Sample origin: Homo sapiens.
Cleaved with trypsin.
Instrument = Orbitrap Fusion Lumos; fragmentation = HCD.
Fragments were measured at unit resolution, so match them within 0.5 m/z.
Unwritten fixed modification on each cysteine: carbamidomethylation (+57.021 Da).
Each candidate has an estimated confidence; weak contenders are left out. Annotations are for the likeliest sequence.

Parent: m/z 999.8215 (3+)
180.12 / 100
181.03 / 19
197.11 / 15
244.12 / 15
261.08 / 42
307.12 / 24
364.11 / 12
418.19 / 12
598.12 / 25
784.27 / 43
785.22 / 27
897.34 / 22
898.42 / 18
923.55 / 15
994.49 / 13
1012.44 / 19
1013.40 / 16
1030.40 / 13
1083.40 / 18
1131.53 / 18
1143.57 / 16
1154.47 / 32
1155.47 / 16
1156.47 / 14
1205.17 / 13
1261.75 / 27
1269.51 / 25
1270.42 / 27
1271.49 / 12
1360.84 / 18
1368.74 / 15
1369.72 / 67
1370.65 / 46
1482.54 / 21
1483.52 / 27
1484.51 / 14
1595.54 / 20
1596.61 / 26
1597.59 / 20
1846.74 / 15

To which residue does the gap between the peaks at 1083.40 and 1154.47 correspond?
The spacing comes out at 71.07. That corresponds to alanine (A), residue mass 71.04.

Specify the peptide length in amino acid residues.
26 residues in total.

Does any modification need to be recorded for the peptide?
The answer is yes: oxidation on M2.

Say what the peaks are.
[(307.12, "y2 +CK"), (598.12, "y4 +YQ"), (364.11, "y5++ +E"), (784.27, "y6 +G"), (897.34, "y7 +I"), (1012.44, "y8 +D"), (1083.40, "y9 +A"), (1154.47, "y10 +A"), (1269.51, "y11 +D"), (1482.54, "y13 +NV"), (1595.54, "y14 +L"), (923.55, "y16++ +HI"), (261.08, "b2 +IM[+15.9949]"), (418.19, "y3-NH3"), (785.22, "y6 isotope"), (1155.47, "y10 isotope")]

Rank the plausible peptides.
IM[+15.9949]SENFLTSIHILNVDAADIGEYQCK, confident, 99%

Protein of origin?
Titin (TTN, Q8WZ42), residues 8374 to 8399.